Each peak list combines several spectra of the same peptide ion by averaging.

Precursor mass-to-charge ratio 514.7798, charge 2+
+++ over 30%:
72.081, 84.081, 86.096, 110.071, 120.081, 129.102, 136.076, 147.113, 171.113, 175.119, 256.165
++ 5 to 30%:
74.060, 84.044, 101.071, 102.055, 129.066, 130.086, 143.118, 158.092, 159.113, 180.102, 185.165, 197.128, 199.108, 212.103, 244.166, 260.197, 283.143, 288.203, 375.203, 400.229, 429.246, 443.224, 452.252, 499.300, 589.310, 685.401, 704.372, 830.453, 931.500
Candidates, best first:
#1 PTGAIHFGTK - 0.99
Chemical formula: C47H73N13O13; Calculated mass: 1027.5451 Da; Intensity explained: 56%; Order taken from the database: G3-I5, F7-T9
Peak identities:
m/z 74.060: T immonium
m/z 84.081: K-NH3 immonium
m/z 86.096: L/I immonium
m/z 101.071: int GA-CO
m/z 110.071: H immonium
m/z 120.081: F immonium
m/z 129.066: int GA
m/z 129.102: y1-H2O
m/z 130.086: y1-NH3
m/z 147.113: y1
m/z 171.113: a2
m/z 199.108: b2
m/z 452.252: y4
m/z 589.310: y5
m/z 830.453: y8
m/z 931.500: y9

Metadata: Species sampled: Escherichia coli. Peptide fragmentation: HCD.